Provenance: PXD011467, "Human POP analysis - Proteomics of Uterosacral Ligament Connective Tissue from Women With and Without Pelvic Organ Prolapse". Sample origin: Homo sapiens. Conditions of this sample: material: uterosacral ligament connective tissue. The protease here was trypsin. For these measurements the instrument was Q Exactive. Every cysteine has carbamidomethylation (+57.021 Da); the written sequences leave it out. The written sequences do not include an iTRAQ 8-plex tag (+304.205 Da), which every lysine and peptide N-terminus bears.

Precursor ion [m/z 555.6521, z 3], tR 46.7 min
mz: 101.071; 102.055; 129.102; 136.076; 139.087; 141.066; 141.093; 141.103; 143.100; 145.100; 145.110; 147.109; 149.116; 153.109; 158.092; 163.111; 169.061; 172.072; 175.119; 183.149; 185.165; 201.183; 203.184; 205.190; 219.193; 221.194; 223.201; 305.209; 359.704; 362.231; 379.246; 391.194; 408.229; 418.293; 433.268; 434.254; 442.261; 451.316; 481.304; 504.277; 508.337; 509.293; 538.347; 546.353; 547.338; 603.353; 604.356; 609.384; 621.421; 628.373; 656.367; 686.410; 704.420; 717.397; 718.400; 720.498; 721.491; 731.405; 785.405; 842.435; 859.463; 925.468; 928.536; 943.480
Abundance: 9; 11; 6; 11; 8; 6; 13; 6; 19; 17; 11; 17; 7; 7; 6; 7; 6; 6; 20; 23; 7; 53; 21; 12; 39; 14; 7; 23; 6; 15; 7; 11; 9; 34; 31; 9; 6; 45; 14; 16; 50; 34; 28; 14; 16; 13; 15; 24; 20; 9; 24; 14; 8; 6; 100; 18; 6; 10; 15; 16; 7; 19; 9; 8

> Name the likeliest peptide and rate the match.
GFFEGTIASK (prob. 0.99)

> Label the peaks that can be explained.
102.055,immonium E
305.209,whole tag
362.231,b1
451.316,y1
481.304,a2
509.293,b2
538.347,y2
609.384,y3
628.373,a3
656.367,b3
785.405,b4
842.435,b5
925.468,b6-H2O
943.480,b6

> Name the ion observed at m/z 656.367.
mz=656.367; ion=b3; description=the first 3 residues (GFF), charge 1+

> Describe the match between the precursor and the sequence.
Error -3.0 ppm vs. calculated m/z 555.6538.